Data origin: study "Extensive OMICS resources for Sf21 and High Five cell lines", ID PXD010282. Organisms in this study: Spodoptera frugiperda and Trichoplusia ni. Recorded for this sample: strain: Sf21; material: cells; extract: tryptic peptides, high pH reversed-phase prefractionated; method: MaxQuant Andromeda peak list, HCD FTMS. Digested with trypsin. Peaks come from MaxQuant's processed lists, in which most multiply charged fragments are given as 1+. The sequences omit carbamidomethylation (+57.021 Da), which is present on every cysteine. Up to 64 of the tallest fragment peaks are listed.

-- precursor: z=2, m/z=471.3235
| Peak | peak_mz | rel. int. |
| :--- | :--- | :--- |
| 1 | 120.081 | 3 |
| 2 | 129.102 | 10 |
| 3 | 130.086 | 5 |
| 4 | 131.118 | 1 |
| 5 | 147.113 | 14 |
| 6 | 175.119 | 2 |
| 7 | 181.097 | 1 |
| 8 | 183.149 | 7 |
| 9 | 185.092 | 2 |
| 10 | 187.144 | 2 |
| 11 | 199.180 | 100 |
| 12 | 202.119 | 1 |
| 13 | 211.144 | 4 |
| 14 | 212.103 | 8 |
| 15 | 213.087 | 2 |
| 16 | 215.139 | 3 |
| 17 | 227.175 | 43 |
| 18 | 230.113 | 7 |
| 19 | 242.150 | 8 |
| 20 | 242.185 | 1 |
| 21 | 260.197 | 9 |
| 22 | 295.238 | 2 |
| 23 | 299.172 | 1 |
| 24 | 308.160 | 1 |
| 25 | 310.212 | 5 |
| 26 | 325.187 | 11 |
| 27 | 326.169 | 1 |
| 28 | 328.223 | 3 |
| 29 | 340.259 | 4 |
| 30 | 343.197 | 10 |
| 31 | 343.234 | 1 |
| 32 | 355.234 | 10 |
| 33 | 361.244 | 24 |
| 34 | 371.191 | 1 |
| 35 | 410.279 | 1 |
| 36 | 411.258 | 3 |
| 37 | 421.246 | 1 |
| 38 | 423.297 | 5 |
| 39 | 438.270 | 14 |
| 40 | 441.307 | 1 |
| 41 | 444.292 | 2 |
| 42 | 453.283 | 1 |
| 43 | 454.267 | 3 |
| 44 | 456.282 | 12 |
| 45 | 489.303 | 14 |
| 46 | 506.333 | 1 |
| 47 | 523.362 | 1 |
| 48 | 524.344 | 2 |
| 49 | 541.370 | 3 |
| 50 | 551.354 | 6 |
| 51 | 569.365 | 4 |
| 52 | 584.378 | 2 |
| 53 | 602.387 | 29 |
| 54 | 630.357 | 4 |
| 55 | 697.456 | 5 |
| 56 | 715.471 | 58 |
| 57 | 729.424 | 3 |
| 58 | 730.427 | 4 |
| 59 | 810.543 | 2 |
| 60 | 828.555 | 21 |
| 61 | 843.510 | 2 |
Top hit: ILLLQTLK (prob. 99%)
Modifications: none; Formula: C45H84N10O11; Calculated mass: 940.6321 Da; Precursor neutral mass: 940.632 Da; Order not fixed by the main ion series: none
Peaks accounted for:
| m/z | ion |
|---|---|
| 199.180 | a2 |
| 715.471 | y6 |
| 227.175 | b2 |
| 602.387 | y5 |
| 361.244 | y3 |
| 828.555 | y7 |
| 147.113 | y1 |
| 489.303 | y4 |
| 456.282 | int. LLQT |
| 325.187 | int. LQT-H2O |
| 343.197 | int. LQT |
| 129.102 | y1-H2O |
| 355.234 | int. LLQ |
| 260.197 | y2 |
| 242.150 | int. LQ |
| 212.103 | int. QT-H2O |
| 230.113 | int. QT |
| 130.086 | y1-NH3 |
| 697.456 | y6-H2O |
| 340.259 | b3 |
| 215.139 | int. TL |
| 187.144 | int. TL-CO |
| 810.543 | y7-H2O |
| 584.378 | y5-H2O |
| 343.234 | y3-H2O |
| 242.185 | y2-H2O |
| 202.119 | int. QT-CO |